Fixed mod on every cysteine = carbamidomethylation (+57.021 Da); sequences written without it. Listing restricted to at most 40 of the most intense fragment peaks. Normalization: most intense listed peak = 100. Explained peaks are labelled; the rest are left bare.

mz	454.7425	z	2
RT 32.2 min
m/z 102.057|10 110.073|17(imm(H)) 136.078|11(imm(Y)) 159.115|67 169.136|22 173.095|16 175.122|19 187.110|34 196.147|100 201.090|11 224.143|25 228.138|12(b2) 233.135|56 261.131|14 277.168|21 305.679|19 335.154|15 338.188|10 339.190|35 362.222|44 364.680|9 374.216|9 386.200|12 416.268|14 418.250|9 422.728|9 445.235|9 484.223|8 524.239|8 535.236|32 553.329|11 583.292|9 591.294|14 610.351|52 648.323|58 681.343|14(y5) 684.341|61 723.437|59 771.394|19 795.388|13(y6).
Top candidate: LNFYSHK 0.90
Matched intensity: 7% | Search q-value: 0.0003 | Protein match: Esterase (CNY62_02910, A0A1D2LPE5) | Location: 6-12 | Organism: Brochothrix thermosphacta | Measured neutral mass: 907.470 Da | Order taken from the database: F3-K7

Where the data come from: Sample details: material: bacterial cells; medium: meat simulation medium; time: exponential growth phase. Enzymatic digestion was performed using trypsin. The measurements used Q Exactive HF-X as the mass spectrometer and HCD for fragmentation.